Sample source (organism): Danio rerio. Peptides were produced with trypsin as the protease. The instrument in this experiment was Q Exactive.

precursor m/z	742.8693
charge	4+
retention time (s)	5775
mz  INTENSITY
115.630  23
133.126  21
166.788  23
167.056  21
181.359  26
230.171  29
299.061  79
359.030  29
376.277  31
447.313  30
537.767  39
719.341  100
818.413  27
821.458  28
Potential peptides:
  [TMT6plex]-AESSDVANAVLDGADC[Carbamidomethyl]VMLSGETAK[TMT6plex] 60%
Measured neutral mass: 2967.448 Da
What each peak is: [(230.17, "whole tag"), (376.28, "y1"), (447.31, "y2"), (719.34, "b5"), (818.41, "b6"), (821.46, "y6")]